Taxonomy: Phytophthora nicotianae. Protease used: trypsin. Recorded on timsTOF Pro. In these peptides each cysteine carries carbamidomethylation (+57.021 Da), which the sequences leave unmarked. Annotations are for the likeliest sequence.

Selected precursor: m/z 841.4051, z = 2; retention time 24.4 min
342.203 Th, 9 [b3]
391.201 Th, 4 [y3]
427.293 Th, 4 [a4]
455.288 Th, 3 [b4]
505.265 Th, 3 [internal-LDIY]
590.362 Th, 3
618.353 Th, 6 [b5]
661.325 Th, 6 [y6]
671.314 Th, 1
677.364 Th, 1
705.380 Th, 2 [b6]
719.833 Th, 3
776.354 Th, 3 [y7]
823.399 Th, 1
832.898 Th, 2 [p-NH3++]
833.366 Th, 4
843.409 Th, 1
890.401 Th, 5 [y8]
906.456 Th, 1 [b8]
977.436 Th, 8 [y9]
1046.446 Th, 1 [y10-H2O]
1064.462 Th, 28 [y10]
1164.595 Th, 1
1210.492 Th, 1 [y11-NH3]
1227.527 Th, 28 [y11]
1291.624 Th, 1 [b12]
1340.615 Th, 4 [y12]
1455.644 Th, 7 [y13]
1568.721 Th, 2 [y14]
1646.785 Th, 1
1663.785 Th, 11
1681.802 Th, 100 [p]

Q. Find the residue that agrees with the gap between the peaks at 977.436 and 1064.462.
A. The spacing comes out at 87.026. That corresponds to serine (S), residue mass 87.032.

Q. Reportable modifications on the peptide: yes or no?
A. None.

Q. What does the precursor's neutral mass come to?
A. 1680.796 Da [(m/z − 1.00728) × 2].

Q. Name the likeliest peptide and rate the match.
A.
  ILDIYSSNDGNVSER: 0.99

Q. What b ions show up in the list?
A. b3, b4, b5, b6, b8 and b12.